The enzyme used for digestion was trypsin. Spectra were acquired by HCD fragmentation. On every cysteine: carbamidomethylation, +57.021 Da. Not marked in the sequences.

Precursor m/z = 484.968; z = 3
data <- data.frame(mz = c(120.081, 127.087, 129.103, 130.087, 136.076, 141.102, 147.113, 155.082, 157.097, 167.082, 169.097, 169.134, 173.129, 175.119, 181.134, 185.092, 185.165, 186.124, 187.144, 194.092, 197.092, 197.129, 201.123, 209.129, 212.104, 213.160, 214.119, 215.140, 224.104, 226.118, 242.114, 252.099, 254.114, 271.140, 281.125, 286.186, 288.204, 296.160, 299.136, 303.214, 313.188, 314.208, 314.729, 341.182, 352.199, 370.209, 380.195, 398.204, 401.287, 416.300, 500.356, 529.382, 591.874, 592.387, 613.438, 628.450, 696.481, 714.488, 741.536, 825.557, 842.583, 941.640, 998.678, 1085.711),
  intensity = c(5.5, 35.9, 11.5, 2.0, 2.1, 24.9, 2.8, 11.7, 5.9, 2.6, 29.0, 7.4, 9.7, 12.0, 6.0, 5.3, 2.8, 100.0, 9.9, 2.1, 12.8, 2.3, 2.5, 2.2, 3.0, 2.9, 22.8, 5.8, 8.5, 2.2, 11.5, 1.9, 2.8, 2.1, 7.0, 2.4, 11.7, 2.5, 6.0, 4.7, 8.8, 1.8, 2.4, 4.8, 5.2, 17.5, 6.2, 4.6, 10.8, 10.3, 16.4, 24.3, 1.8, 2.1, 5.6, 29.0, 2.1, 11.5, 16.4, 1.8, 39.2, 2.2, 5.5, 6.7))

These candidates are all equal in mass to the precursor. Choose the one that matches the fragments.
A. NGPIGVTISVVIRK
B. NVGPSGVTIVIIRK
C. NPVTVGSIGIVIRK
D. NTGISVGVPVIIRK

Answer: B
Matched ions (b and y): 3 for A, 12 for B, 6 for C and 6 for D.

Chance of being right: 0.99
Labelled peaks:
internal-GP-CO 127.087
y(1)-H2O 129.103
y(1)-NH3 130.087
y(1) 147.113
internal-GP 155.082
internal-VG 157.097
internal-PS-H2O 167.082
internal-VT-CO 173.129
internal-PS 185.092
internal-IV-CO 185.165
a(2) 186.124
internal-TI-CO 187.144
b(2)-NH3 197.092
internal-TI-H2O 197.129
internal-VT 201.123
internal-IV 213.160
b(2) 214.119
internal-TI 215.140
internal-GPS-H2O 224.104
internal-GPS 242.114
b(3)-NH3 254.114
b(3) 271.140
y(2)-NH3 286.186
internal-GPSG 299.136
y(2) 303.214
internal-VTI 314.208
y(5)²⁺ 314.729
internal-VGPS 341.182
y(3) 416.300
y(4) 529.382
y(5) 628.450
y(6) 741.536
y(7)-NH3 825.557
y(7) 842.583
y(9) 998.678
y(10) 1085.711